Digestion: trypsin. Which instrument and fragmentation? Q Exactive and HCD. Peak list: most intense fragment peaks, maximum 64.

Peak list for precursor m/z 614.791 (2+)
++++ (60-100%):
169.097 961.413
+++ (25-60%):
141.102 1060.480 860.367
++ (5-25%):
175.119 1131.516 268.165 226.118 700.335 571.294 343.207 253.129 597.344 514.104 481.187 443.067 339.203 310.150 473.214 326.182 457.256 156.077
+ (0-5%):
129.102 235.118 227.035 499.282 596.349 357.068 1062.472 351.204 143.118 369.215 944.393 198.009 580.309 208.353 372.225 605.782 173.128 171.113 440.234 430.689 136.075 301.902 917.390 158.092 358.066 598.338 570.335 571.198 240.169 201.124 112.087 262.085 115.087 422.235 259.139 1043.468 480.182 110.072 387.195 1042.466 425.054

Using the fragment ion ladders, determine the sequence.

Precursor: m/z 614.791; charge: 2+; neutral mass: 1227.567 Da.

Stepping through the y ions from the C-terminus, beginning from water plus a proton (19.018):
y1 175.119: +156.101 = R
y3 343.207: +168.088 = a gap, perhaps A + P
y4 457.256: +114.049 = N
y5 571.294: +114.038 = N
y6 700.335: +129.041 = E
y7 860.367: +160.032 = C(+57.02)
y8 961.413: +101.046 = T
y9 1060.480: +99.067 = V
y10 1131.516: +71.036 = A
Between the last y ion and the whole peptide (MH+): 97.06 = P

b series, reading in from the N-terminus, initial value a proton (1.007):
b2 169.097: +168.090 = a gap, perhaps A + P
b3 268.165: +99.068 = V
b4 369.215: +101.050 = T

Result: PAVTC[+57.0215]ENN{168.088}R, incomplete where a mass is shown.

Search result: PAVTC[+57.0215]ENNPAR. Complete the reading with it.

PA weighs 168.090, for the gap of 168.088.
The whole peptide comes to 1227.567 Da, against 1227.567 measured.

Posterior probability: 0.99
Marked peaks: b2 (169.097) | y8 (961.413) | a2 (141.102) | y9 (1060.480) | y7 (860.367) | y1 (175.119) | y10 (1131.516) | b3 (268.165) | y6 (700.335) | y5 (571.294) | y3 (343.207) | y3-NH3 (326.182) | y4 (457.256) | b4-H2O (351.204) | internal AV-CO (143.118) | b4 (369.215) | y8-NH3 (944.393) | precursor-H2O^2+ (605.782) | internal VT-CO (173.128) | internal AV (171.113) | y7^2+ (430.689) | y1-NH3 (158.092) | a3 (240.169) | internal VT (201.124) | immonium R-NH3 (112.087) | internal TC[+57.0215] (262.085) | y9-H2O isotope (1043.468) | y9-H2O (1042.466)